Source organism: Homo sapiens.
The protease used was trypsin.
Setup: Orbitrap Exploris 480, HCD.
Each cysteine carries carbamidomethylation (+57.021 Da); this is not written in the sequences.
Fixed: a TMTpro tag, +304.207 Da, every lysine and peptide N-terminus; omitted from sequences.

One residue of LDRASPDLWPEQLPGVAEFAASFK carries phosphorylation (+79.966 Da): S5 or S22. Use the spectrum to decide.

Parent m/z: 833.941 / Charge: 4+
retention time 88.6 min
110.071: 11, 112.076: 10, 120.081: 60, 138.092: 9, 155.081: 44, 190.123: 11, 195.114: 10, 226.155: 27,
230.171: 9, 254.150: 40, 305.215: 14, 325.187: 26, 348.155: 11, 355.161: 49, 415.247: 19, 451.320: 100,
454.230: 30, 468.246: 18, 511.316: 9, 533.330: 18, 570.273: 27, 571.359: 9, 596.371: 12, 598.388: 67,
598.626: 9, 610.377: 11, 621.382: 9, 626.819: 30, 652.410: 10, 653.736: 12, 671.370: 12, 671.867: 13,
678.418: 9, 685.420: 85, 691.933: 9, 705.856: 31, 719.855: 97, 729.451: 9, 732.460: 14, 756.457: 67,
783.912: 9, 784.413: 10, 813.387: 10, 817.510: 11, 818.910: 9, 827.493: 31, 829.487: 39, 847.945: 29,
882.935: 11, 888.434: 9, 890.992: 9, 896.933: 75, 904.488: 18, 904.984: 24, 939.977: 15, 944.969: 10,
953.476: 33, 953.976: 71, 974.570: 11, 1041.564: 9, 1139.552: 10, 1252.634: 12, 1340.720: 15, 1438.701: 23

Judged by y3 at 685.420, b9^2+ at 719.855 and b12^2+ at 896.933, the fit is to S5 and not to S22. S5 is the modified position, so the peptide reads LDRAS[+79.9663]PDLWPEQLPGVAEFAASFK.

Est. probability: 90%
Labelled peaks:
120.081,immonium F
155.081,int. PG
254.150,int. PGV
305.215,intact tag
325.187,int. PGVA
348.155,int. AEF
355.161,int. PEQ
415.247,b5-98^2+
451.320,y1
454.230,int. PGVAE
468.246,int. PEQL
533.330,b2
570.273,b7^2+
598.388,y2
626.819,b8^2+
685.420,y3
719.855,b9^2+
756.457,y4
783.912,b11-98^2+
784.413,b11-98^2+ isotope
827.493,y5
829.487,b5-98
847.945,b12-98^2+
896.933,b12^2+
904.488,b13-98^2+
904.984,b13-98^2+ isotope
944.969,b13-17^2+
953.476,b13^2+
953.976,b13^2+ isotope
974.570,y6
1041.564,b7-98
1139.552,b7
1252.634,b8
1340.720,b9-98
1438.701,b9